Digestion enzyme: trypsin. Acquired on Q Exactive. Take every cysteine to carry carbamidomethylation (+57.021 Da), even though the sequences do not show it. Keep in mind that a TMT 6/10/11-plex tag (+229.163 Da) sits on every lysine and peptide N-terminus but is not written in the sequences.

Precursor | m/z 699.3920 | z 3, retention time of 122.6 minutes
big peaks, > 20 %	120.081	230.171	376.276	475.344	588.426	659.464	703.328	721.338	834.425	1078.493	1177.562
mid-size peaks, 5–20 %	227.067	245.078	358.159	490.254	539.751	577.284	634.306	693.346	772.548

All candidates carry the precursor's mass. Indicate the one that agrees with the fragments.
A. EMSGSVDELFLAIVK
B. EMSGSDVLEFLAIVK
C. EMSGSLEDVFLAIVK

Best fit: C
Matched ions (b and y): 10 for A, 10 for B and 12 for C.

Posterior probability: 99%
Fragment ions:
immonium F 120.08
int. ED-H2O 227.07
intact tag 230.17
int. ED 245.08
int. LED 358.16
y(1)+ 376.28
y(2)+ 475.34
b(2)+ 490.25
b(3)+ 577.28
y(3)+ 588.43
b(4)+ 634.31
y(4)+ 659.46
a(5)+ 693.35
b(5)-H2O+ 703.33
b(5)+ 721.34
y(5)+ 772.55
b(6)+ 834.43
b(8)+ 1078.49
b(9)+ 1177.56